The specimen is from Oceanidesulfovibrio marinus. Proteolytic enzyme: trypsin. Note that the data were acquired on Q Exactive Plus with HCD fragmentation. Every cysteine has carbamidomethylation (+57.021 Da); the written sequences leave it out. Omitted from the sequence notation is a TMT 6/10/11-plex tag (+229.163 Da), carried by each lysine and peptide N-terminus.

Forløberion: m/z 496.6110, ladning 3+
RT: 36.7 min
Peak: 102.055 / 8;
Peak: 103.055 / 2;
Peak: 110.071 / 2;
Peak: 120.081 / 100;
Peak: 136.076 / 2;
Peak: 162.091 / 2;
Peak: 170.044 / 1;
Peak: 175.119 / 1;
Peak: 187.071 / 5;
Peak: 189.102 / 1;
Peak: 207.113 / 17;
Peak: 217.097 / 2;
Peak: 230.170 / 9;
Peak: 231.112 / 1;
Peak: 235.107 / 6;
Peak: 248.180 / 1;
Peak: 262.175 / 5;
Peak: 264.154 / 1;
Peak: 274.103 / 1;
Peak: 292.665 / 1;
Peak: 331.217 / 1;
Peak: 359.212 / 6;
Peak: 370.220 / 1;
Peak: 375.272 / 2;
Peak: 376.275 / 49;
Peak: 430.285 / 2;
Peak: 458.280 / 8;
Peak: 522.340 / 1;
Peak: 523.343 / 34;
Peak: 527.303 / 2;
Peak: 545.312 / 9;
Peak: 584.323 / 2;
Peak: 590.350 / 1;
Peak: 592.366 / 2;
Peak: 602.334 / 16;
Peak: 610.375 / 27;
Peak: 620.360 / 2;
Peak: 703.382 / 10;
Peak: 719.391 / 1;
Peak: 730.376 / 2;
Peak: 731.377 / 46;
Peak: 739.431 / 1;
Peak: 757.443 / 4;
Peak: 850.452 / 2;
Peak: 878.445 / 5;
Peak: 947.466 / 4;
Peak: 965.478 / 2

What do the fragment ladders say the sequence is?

With a charge of 3+, the precursor at m/z 496.6110 amounts to 1486.811 Da as a neutral molecule.

y ladder (C-terminus first), start = water + proton (19.018):
y1 376.275: +357.257 = K(+229.16)
y2 523.343: +147.068 = F
y3 610.375: +87.032 = S
y4 757.443: +147.068 = F
Mass difference, last y ion to MH+: 730.38 = an unread stretch

The b series goes from the N-terminus, and its starting value is a proton (1.007):
b1 359.212: +358.205 = E with the terminal +229.16
b2 458.280: +99.068 = V
b3 545.312: +87.032 = S
b4 602.334: +57.022 = G
b5 731.377: +129.043 = E
b6 878.445: +147.068 = F
b7 965.478: +87.033 = S
Taking water and the last b ion from MH+ leaves 504.33 = tentatively F + K(+229.16), order unknown

The matching sequence is EVSGEFSFK, which has a calculated mass of 1486.807 Da.

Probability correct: 0.99
Peak identities: 120.081 F immonium; 376.275 y1; 731.377 b5; 523.343 y2; 610.375 y3; 207.113 FS-CO internal; 602.334 b4; 703.382 a5; 545.312 b3; 230.170 whole tag; 102.055 E immonium; 458.280 b2; 359.212 b1; 235.107 FS internal; 262.175 y2++; 878.445 b6; 187.071 GE internal; 757.443 y4; 947.466 b7-H2O; 217.097 FS-H2O internal; 592.366 y3-H2O; 850.452 a6; 584.323 b4-H2O; 965.478 b7; 430.285 a2; 527.303 b3-H2O; 739.431 y4-H2O; 370.220 y4-H2O++; 331.217 a1; 274.103 SGE internal